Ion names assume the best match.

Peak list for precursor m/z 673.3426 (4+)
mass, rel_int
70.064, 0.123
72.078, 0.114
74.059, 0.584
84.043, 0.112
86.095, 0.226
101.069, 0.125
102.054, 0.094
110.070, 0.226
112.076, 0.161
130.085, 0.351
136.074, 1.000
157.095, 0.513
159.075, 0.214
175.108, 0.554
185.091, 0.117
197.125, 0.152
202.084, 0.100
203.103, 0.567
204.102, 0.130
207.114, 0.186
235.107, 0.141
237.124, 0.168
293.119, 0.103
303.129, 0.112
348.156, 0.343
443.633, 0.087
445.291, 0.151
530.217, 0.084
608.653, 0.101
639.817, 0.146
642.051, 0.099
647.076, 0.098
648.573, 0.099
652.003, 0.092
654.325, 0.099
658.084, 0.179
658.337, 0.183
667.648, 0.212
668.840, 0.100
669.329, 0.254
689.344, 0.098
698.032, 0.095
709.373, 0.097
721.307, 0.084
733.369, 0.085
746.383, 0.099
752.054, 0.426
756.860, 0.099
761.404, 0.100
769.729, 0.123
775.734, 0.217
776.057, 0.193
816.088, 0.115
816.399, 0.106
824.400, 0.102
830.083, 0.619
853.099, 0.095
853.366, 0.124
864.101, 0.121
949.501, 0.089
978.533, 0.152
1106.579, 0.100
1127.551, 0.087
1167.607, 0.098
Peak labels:
y3 +VK[+43.0058]R 445.291
y7 978.533
y17^3+ 709.373
y19^3+ +GA 752.054
y20^3+ +A 775.734
y21^3+ +Y 830.083
b2 +TT 203.103
b2-H2O 185.091
b3-H2O 348.156
a1 74.059
a2 175.108
p-H2O^4+ 668.840
internal-YA-CO 207.114
internal-YA 235.107
immonium V 72.078
immonium L/I 86.095
immonium E 102.054
immonium H 110.070
immonium Y 136.074
Ranking:
1) TTYAGAETGHQLLHTMYEQLVK[+43.0058]R: 30%
Neutral mass: 2689.341 Da

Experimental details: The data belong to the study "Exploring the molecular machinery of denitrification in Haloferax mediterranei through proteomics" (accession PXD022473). The sample comes from Haloferax mediterranei ATCC 33500. Conditions of this sample: strain: R-4 (ATCC 33500); material: membrane fraction (detergent micelles); genotype: wild type; treatment: anaerobic with 50 mM nitrate (denitrifying); time: 6 days anaerobic incubation; medium: 20% salt water with 0.5% yeast extract; extract: Triton X-100 solubilised membrane proteins; method: reversed-phase peptide LC, positive ESI QTOF, Auto MS/MS. Digestion of the proteins employed trypsin. Fragmentation mode: CID.